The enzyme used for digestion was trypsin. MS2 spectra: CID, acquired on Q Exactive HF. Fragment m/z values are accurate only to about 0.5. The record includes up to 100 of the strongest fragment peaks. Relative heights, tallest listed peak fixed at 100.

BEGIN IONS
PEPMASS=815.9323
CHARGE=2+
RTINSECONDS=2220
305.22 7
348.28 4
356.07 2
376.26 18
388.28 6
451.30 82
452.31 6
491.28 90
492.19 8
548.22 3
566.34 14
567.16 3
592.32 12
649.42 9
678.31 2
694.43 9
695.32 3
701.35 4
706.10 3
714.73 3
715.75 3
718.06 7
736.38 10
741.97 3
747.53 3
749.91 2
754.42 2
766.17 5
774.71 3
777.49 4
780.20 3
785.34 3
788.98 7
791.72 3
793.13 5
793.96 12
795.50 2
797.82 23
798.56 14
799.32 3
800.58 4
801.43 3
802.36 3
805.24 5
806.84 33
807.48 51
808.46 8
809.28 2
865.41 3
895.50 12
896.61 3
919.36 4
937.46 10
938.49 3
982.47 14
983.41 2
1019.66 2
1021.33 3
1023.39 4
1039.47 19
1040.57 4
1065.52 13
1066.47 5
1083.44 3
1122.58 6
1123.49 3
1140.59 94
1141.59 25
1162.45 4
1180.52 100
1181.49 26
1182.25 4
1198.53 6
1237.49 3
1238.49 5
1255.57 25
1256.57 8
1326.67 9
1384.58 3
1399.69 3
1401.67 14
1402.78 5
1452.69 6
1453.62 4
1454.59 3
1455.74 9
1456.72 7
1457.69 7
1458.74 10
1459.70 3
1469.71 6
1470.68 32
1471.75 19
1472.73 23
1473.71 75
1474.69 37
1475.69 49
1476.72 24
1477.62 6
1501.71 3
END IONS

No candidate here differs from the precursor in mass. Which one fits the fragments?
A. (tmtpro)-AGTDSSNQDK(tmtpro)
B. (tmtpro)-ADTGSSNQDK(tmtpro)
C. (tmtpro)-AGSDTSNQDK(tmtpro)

Chosen: B ((tmtpro)-ADTGSSNQDK(tmtpro)). Per candidate, the matched b and y ions number 15 for A, 17 for B and 12 for C.

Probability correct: 99%
Identified fragments: 348.28 -> a1+, 376.26 -> b1+, 451.30 -> y1+, 452.31 -> y1+ iso1, 491.28 -> b2+, 492.19 -> b2+ iso1, 566.34 -> y2+, 567.16 -> y2+ iso1, 592.32 -> b3+, 649.42 -> b4+, 694.43 -> y3+, 695.32 -> y3+ iso1, 736.38 -> b5+, 806.84 -> precursor-H2O++, 808.46 -> y4+, 809.28 -> y4+ iso1, 895.50 -> y5+, 896.61 -> y5+ iso1, 919.36 -> b7-H2O+, 937.46 -> b7+, 938.49 -> b7+ iso1, 982.47 -> y6+, 983.41 -> y6+ iso1, 1039.47 -> y7+, 1040.57 -> y7+ iso1, 1065.52 -> b8+, 1066.47 -> b8+ iso1, 1122.58 -> y8-H2O+, 1140.59 -> y8+, 1141.59 -> y8+ iso1, 1162.45 -> b9-H2O+, 1180.52 -> b9+, 1181.49 -> b9+ iso1, 1255.57 -> y9+, 1256.57 -> y9+ iso1